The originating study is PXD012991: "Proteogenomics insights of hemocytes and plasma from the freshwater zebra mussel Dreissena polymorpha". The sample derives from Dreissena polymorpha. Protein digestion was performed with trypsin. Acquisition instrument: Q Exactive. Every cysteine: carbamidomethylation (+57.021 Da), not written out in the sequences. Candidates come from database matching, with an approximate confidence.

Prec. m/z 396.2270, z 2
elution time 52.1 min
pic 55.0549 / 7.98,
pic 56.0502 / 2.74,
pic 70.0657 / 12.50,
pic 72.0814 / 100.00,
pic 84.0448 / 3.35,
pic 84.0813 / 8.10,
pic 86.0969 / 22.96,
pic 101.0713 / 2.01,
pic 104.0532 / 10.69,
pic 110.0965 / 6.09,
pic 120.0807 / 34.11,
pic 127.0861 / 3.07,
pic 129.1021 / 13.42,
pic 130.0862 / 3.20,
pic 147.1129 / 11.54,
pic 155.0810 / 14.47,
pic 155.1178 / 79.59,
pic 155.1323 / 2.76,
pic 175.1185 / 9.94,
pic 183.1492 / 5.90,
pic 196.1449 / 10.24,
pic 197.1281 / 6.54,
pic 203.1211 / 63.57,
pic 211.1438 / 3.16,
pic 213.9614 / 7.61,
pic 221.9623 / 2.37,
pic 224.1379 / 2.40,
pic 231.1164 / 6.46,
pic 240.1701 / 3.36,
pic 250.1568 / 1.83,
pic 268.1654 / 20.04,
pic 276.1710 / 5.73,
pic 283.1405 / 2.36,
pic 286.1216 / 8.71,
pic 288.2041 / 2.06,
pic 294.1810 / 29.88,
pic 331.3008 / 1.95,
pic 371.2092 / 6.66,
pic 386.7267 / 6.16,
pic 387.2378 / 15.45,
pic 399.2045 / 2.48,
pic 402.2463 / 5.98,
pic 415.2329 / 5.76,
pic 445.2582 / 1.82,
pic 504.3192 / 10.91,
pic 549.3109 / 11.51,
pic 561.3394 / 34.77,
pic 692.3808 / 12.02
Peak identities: y1 = 147.1129, y2 = 294.1810, y4 = 504.3192, y5 = 561.3394, y6 = 692.3808, b2 = 231.1164, y1-H2O = 129.1021, y1-NH3 = 130.0862, y2-H2O = 276.1710, a2 = 203.1211, internal-GP-CO = 127.0861, internal-GP = 155.0810, internal-PL-CO = 183.1492, internal-PL = 211.1438, internal-GPL = 268.1654, internal-MGP = 286.1216, internal-MGPL = 399.2045, internal-GPLF = 415.2329, imm P = 70.0657, imm V = 72.0814, imm K-NH3 = 84.0813, imm L/I = 86.0969, imm M = 104.0532, imm F = 120.0807
Ranking: {"VMGPLFK": 0.98}
Mods: none | Molecular formula: C38H62N8O8S | Calculated mass: 790.4411 Da | Precursor error: -2.1 ppm | Intensity explained: 69% | Source protein: Serine/threonine protein phosphatase 2A regulatory subunit (DPMN_096078, A0A9D4L8K3) | Protein positions: 383-389